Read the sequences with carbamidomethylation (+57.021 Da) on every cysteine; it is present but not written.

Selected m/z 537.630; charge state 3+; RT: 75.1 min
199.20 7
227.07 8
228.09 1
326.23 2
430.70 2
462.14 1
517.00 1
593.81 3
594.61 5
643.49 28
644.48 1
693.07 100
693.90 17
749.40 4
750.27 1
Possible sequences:
- LLVVDPDADERLQK - 0.90
Modifications: none | Chemical formula: C70H119N19O24 | Monoisotopic mass: 1609.8675 Da | Intensity explained: 84% | Backbone bonds with an ion: 4 of 13
Annotation:
693.07	y12^2+
643.49	y11^2+
227.07	b2
199.20	a2
749.40	y13^2+
593.81	y10^2+
326.23	b3

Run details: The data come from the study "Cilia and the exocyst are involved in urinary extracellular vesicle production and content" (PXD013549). Species sampled: Canis lupus familiaris. The peptides come from proteins digested with trypsin. Data were collected on LTQ Orbitrap Elite. Fragments were measured at unit resolution, so match them within 0.5 m/z.